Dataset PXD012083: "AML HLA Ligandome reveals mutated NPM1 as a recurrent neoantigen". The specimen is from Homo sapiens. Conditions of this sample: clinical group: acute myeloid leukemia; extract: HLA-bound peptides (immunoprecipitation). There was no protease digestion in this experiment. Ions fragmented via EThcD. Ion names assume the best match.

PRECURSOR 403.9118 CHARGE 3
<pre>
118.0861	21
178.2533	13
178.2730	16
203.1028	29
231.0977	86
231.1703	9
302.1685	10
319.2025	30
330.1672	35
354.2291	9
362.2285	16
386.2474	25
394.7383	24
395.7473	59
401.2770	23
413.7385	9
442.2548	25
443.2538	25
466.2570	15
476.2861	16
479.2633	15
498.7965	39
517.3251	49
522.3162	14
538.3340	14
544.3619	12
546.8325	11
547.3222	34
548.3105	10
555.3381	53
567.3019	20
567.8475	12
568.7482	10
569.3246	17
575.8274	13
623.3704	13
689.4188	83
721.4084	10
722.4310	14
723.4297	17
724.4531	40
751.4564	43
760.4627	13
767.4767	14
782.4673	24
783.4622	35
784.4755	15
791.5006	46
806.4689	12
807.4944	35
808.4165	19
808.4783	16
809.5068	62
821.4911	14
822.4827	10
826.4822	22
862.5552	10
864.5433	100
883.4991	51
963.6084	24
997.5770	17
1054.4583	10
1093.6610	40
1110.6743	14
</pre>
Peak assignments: z8 (864.5433); b2 (231.0977); c6 (689.4188); c10++ (555.3381); c8 (883.4991); z7 (751.4564); z10+H (1093.6610); c9++ (498.7965); b3 (330.1672); a2 (203.1028); b4 (443.2538); c8++ (442.2548); z9 (963.6084); y4 (401.2770); c7 (826.4822); y1 (118.0861); y5 (538.3340); z5 (522.3162); y7 (767.4767); z6 (623.3704); a3 (302.1685); y8-H2O (862.5552); c7++ (413.7385); y2 (231.1703)
ID: TEVLKTHGLLV [0.99]
Formula: C55H96N14O16; Error: +0.6 ppm; Protein: Large ribosomal subunit protein uL13 (RPL13A, P40429); Organism: Homo sapiens; Residues the ladder does not order: T1-E2